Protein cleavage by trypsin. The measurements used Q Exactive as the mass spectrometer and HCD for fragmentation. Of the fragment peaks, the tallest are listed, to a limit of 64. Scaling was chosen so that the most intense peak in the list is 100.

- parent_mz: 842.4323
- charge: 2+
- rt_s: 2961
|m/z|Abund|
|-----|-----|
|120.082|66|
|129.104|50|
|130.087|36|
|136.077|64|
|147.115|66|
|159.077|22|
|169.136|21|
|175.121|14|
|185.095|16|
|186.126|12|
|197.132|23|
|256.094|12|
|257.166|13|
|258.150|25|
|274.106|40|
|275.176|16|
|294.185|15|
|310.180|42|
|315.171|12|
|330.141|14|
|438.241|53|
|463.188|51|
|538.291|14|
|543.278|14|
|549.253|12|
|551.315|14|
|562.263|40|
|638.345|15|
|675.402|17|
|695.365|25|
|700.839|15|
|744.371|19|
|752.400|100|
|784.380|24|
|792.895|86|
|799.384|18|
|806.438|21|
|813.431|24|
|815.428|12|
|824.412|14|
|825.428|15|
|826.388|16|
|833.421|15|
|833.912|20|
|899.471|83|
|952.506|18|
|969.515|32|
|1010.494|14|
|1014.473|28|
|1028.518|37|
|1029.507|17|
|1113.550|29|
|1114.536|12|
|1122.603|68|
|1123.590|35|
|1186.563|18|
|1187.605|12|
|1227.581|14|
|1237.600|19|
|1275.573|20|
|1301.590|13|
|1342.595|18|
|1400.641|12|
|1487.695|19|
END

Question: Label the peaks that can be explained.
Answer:
792.895	y13++
1122.603	y9
147.115	y1
136.077	immonium Y
463.188	internal-PSYD
129.104	y1-H2O
310.180	y2
562.263	b5
130.087	y1-NH3
784.380	y13-NH3++
197.132	b2
169.136	a2
833.912	p-NH3++
1275.573	b11
1237.600	y10
1487.695	y12
744.371	y12++
700.839	y11++
833.421	p-H2O++
538.291	y4

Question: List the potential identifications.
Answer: VPSYDPLKMDEVYK, firm, 99%